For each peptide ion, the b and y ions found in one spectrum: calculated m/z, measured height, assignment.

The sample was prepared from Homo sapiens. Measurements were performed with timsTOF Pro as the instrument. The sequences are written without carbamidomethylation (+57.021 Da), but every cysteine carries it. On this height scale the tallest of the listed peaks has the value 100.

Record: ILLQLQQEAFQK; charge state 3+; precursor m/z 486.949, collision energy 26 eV
275.171, Intensität 54 (y2)
422.240, Intensität 42 (y3)
468.318, Intensität 79 (b4)
493.277, Intensität 87 (y4)
581.402, Intensität 76 (b5)
622.320, Intensität 62 (y5)
709.461, Intensität 57 (b6)
750.378, Intensität 100 (y6)
878.437, Intensität 84 (y7)
966.562, Intensität 73 (b8)
991.521, Intensität 47 (y8)

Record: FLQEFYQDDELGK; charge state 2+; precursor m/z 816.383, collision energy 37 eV
261.160, Intensität 41 (b2)
389.218, Intensität 55 (b3)
446.261, Intensität 25 (y4)
518.261, Intensität 41 (b4)
561.288, Intensität 36 (y5)
665.329, Intensität 40 (b5)
676.315, Intensität 44 (y6)
804.373, Intensität 100 (y7)
828.393, Intensität 34 (b6)
956.451, Intensität 25 (b7)
967.437, Intensität 10 (y8)
1071.478, Intensität 15 (b8)
1114.505, Intensität 7 (y9)
1186.505, Intensität 38 (b9)
1243.548, Intensität 26 (y10)
1371.606, Intensität 9 (y11)

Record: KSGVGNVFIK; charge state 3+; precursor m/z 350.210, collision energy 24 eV
372.224, Intensität 88 (b4)
407.265, Intensität 62 (y3)
417.248, Intensität 74 (y8^2)
543.289, Intensität 88 (b6)
642.357, Intensität 100 (b7)
677.398, Intensität 70 (y6)

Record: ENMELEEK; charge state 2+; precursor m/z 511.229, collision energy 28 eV
244.093, Intensität 39 (b2)
276.155, Intensität 79 (y2)
405.198, Intensität 100 (y3)
518.282, Intensität 81 (y4)
647.325, Intensität 52 (y5)
778.365, Intensität 76 (y6)
875.345, Intensität 44 (b7)
892.408, Intensität 94 (y7)

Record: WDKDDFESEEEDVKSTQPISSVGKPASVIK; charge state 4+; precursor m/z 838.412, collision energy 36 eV
371.745, Intensität 100 (y7^2)
430.208, Intensität 55 (b3)
493.306, Intensität 73 (y10^2)
545.235, Intensität 67 (b4)
614.387, Intensität 88 (y6)
641.890, Intensität 89 (y13^2)
660.262, Intensität 23 (b5)
742.482, Intensität 46 (y7)
763.284, Intensität 83 (b12^2)
799.504, Intensität 50 (y8)
864.007, Intensität 86 (y17^2)
936.373, Intensität 82 (b7)
970.905, Intensität 81 (b16^2)
1023.405, Intensität 51 (b8)
1034.935, Intensität 56 (b17^2)
1072.636, Intensität 44 (y11)
1282.773, Intensität 25 (y13)

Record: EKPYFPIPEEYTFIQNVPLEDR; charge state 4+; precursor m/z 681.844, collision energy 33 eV
419.188, Intensität 75 (y3)
629.325, Intensität 54 (y5)
665.329, Intensität 100 (b5)
728.394, Intensität 53 (y6)
875.466, Intensität 44 (b7)
970.495, Intensität 69 (y8)

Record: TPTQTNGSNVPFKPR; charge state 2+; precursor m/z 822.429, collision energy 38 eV
272.172, Intensität 40 (y2)
400.267, Intensität 50 (y3)
428.214, Intensität 67 (b4)
529.262, Intensität 50 (b5)
643.305, Intensität 100 (b6)
644.388, Intensität 65 (y5)
700.326, Intensität 32 (b7)
743.456, Intensität 48 (y6)
857.499, Intensität 64 (y7)
1000.469, Intensität 40 (b10)
1001.553, Intensität 43 (y9)
1115.596, Intensität 10 (y10)

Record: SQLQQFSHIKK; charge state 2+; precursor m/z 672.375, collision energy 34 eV
275.208, Intensität 52 (y2)
329.182, Intensität 95 (b3)
388.292, Intensität 60 (y3)
457.241, Intensität 31 (b4)
525.351, Intensität 85 (y4)
585.299, Intensität 64 (b5)
612.383, Intensität 75 (y5)
759.451, Intensität 100 (y6)
887.510, Intensität 70 (y7)
956.458, Intensität 25 (b8)
1015.568, Intensität 52 (y8)
1069.542, Intensität 47 (b9)
1128.652, Intensität 86 (y9)
1197.637, Intensität 22 (b10)

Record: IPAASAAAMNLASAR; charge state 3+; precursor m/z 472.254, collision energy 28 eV
211.144, Intensität 30 (b2)
246.156, Intensität 33 (y2)
282.181, Intensität 56 (b3)
316.180, Intensität 48 (y6^2)
333.188, Intensität 76 (y3)
353.218, Intensität 19 (b4)
404.225, Intensität 86 (y4)
440.250, Intensität 34 (b5)
511.287, Intensität 43 (b6)
517.309, Intensität 100 (y5)
582.325, Intensität 73 (b7)
631.352, Intensität 85 (y6)
651.335, Intensität 26 (y14^2)
653.362, Intensität 49 (b8)
762.393, Intensität 31 (y7)
784.402, Intensität 21 (b9)
833.430, Intensität 20 (y8)
898.445, Intensität 42 (b10)
904.467, Intensität 32 (y9)

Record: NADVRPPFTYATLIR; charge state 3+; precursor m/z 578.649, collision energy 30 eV
288.203, Intensität 25 (y2)
401.287, Intensität 42 (y3)
502.335, Intensität 24 (y4)
556.284, Intensität 18 (b5)
573.372, Intensität 77 (y5)
581.288, Intensität 25 (b10^2)
589.832, Intensität 48 (y10^2)
667.883, Intensität 21 (y11^2)
717.417, Intensität 27 (y12^2)
736.435, Intensität 30 (y6)
774.930, Intensität 100 (y13^2)
810.449, Intensität 26 (y14^2)
837.483, Intensität 17 (y7)
897.458, Intensität 25 (b8)
984.551, Intensität 26 (y8)
998.505, Intensität 9 (b9)
1081.604, Intensität 20 (y9)

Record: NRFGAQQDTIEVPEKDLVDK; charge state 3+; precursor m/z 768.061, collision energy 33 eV
262.140, Intensität 46 (y2)
271.151, Intensität 24 (b2)
337.672, Intensität 29 (b6^2)
361.208, Intensität 19 (y3)
401.701, Intensität 24 (b7^2)
418.220, Intensität 25 (b3)
459.215, Intensität 35 (b8^2)
472.258, Intensität 100 (y8^2)
475.241, Intensität 16 (b4)
509.739, Intensität 32 (b9^2)
521.793, Intensität 34 (y9^2)
546.278, Intensität 8 (b5)
586.314, Intensität 36 (y10^2)
589.319, Intensität 22 (y5)
642.856, Intensität 9 (y11^2)
674.337, Intensität 10 (b6)
693.380, Intensität 29 (y12^2)
717.414, Intensität 16 (y6)
802.395, Intensität 8 (b7)
846.457, Intensität 7 (y7)
914.945, Intensität 32 (b16^2)
943.509, Intensität 19 (y8)
971.487, Intensität 18 (b17^2)
1018.470, Intensität 15 (b9)
1021.021, Intensität 18 (b18^2)
1042.578, Intensität 28 (y9)
1078.535, Intensität 28 (b19^2)
1171.620, Intensität 17 (y10)
1260.597, Intensität 4 (b11)

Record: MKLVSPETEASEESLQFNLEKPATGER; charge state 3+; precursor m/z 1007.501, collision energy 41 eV
373.227, Intensität 100 (b3)
472.295, Intensität 58 (b4)
630.321, Intensität 55 (y6)
758.416, Intensität 34 (y7)
1015.513, Intensität 30 (b9)
1114.585, Intensität 46 (y10)
1381.180, Intensität 48 (y25^2)